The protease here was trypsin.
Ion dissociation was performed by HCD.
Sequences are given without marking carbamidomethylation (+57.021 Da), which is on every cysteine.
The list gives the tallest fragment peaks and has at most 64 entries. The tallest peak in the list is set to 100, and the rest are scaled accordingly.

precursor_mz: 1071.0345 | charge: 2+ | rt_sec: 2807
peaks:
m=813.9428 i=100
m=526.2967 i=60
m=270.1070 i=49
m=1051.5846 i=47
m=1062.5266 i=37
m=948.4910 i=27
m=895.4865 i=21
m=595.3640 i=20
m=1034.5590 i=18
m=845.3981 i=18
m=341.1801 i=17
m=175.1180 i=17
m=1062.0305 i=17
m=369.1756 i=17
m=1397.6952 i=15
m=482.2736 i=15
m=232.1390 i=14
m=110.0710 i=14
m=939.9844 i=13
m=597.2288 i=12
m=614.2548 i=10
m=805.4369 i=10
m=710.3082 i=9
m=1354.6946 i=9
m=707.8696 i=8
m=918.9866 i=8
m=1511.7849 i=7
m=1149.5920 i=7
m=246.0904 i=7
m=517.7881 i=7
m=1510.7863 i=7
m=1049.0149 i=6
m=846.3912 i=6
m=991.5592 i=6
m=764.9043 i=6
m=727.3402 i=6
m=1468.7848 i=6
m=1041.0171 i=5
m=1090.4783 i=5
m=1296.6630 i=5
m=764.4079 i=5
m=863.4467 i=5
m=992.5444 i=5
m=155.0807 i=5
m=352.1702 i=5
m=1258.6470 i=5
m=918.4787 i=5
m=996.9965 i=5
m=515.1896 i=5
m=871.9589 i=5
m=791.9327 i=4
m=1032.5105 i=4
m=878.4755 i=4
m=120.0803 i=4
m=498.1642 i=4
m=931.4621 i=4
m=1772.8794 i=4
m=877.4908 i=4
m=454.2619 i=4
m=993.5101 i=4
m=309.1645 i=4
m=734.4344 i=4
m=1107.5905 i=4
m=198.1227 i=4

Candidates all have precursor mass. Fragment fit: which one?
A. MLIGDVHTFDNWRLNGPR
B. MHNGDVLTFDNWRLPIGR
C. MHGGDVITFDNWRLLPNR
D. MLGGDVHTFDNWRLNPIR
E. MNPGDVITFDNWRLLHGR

E fits best.

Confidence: 0.99
Annotation: 175.1180 -> y1, 232.1390 -> y2, 595.3640 -> y5, 1051.5846 -> y8, 707.8696 -> y11++, 764.4079 -> y12++, 813.9428 -> y13++, 948.4910 -> y16++, 246.0904 -> b2, 515.1896 -> b5, 614.2548 -> b6, 727.3402 -> b7, 1090.4783 -> b10, 1772.8794 -> b15, 352.1702 -> y3-NH3, 734.4344 -> y6-NH3, 1034.5590 -> y8-NH3, 1149.5920 -> y9-NH3, 1296.6630 -> y10-NH3, 1397.6952 -> y11-NH3, 1510.7863 -> y12-NH3, 939.9844 -> y16-NH3++, 996.9965 -> y17-NH3++, 498.1642 -> b5-NH3, 597.2288 -> b6-NH3, 710.3082 -> b7-NH3, 1062.0305 -> precursor-H2O++, 1062.5266 -> precursor-NH3++, 155.0807 -> PG internal, 270.1070 -> PGD internal, 369.1756 -> PGDV internal, 110.0710 -> imm(H), 120.0803 -> imm(F), 764.9043 -> y12++ isotope, 1511.7849 -> y12-NH3 isotope